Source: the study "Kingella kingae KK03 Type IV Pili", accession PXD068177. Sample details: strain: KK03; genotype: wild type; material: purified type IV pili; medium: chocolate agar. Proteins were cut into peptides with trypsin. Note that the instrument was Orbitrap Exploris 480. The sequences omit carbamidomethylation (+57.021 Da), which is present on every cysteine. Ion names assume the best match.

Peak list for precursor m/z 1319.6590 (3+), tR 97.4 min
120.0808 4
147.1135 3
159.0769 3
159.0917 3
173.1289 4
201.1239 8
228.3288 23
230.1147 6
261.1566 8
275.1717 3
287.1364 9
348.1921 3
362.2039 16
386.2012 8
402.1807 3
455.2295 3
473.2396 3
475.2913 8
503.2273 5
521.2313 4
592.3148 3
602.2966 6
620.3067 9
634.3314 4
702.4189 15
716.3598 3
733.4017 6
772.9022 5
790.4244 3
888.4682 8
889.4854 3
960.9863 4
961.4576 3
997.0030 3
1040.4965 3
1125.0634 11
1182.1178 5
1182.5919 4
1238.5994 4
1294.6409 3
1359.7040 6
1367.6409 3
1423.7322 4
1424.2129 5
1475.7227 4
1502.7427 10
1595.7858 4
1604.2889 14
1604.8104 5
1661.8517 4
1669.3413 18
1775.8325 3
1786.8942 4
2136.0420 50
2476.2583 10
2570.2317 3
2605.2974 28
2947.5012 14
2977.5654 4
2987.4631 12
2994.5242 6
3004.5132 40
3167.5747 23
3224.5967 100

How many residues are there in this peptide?
Number of residues: 38.

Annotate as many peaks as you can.
3224.5967: y31, 2136.0420: y21, 3004.5132: y29, 2605.2974: y25, 3167.5747: y30, 1669.3413: y32 2+, 362.2039: y4, 702.4189: y7, 2947.5012: y28, 1604.2889: y31-NH3 2+, 2987.4631: y29-NH3, 1125.0634: y22 2+, 2476.2583: y24, 1502.7427: y29 2+, 287.1364: internal TGQ, 620.3067: b6, 201.1239: b2, 888.4682: y9, 475.2913: y5, 261.1566: y3, 386.2012: b4, 602.2966: b6-H2O, 230.1147: internal TQ, 733.4017: b7, 1359.7040: y26 2+, 772.9022: y15 2+, 1423.7322: y27 2+, 960.9863: y18 2+, 120.0808: immonium F, 1595.7858: b15, 173.1289: a2, 716.3598: b7-NH3, 159.0769: internal TG, 473.2396: b5, 455.2295: b5-H2O, 790.4244: b8, 1294.6409: y25-NH3 2+, 592.3148: a6, 348.1921: internal SFI, 147.1135: y1

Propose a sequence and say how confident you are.
- VTGQSFIGYGTQIENLIGSAFNDTLRGNDADNIITGGK | 0.99

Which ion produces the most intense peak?
You are looking at y31 at m/z 3224.5967, which corresponds to the last 31 residues (GYGTQIENLIGSAFNDTLRGNDADNIITGGK), charge 1+.

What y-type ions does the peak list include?
y1, y3, y4, y5, y7, y9, y15, y18, y21, y22, y24, y25, y26, y27, y28, y29, y30, y31 and y32.